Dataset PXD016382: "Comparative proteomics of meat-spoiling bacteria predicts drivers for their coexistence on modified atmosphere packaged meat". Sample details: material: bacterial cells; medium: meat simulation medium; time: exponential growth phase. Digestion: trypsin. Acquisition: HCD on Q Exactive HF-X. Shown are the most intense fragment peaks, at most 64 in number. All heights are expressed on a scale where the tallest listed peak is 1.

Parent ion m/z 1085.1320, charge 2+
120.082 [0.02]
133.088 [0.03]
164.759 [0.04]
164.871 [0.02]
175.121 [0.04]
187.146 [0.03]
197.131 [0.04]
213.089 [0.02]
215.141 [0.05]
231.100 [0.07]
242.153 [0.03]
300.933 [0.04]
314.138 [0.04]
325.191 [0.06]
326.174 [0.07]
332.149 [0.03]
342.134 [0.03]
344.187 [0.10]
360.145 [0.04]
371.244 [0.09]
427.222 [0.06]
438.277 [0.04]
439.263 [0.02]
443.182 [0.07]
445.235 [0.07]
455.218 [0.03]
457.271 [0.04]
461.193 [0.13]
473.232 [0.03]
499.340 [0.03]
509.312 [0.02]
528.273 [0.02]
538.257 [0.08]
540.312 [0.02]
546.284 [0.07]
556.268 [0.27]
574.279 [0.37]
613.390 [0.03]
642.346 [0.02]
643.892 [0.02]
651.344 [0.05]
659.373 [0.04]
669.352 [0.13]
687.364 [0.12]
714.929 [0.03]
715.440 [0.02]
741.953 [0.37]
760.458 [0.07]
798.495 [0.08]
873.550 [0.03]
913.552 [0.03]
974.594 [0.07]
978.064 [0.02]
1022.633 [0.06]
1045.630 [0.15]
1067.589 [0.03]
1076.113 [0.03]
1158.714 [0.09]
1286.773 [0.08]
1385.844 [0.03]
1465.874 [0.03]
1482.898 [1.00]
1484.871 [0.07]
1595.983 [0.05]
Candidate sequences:
* ITETEIPVQIATLFNKPVR, confident, 99%
PTMs: none; Chemical formula: C99H165N25O29; Monoisotopic mass: 2168.2205 Da; Precursor mass error: +13.3 ppm; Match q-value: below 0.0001; From protein: Threonine synthase (KII88_07870, A0AB35G119); Position in protein: 449-467; Order not shown by the fragments: I1-T2, P17-V18
Labelled peaks: 120.082 [immonium F] | 175.121 [y1] | 187.146 [a2] | 197.131 [b2-H2O] | 213.089 [int(TE-H2O)] | 215.141 [b2] | 231.100 [int(TE)] | 242.153 [int(QI)] | 314.138 [int(TET-H2O)] | 325.191 [int(PVQ)] | 326.174 [b3-H2O] | 332.149 [int(TET)] | 342.134 [int(ETE-H2O)] | 344.187 [b3] | 360.145 [int(ETE)] | 371.244 [y3] | 427.222 [b4-H2O] | 438.277 [int(IPVQ)] | 439.263 [int(EIPV)] | 445.235 [b4] | 461.193 [int(TETE)] | 473.232 [int(ETEI)] | 499.340 [y4] | 509.312 [int(PVQIA)] | 546.284 [a5] | 556.268 [b5-H2O] | 574.279 [b5] | 613.390 [y5] | 643.892 [y11^2] | 659.373 [a6] | 669.352 [b6-H2O] | 687.364 [b6] | 741.953 [y13^2] | 760.458 [y6] | 798.495 [y14^2] | 873.550 [y7] | 974.594 [y8] | 978.064 [y17^2] | 1045.630 [y9] | 1158.714 [y10] | 1286.773 [y11] | 1385.844 [y12] | 1465.874 [y13-NH3] | 1482.898 [y13] | 1595.983 [y14]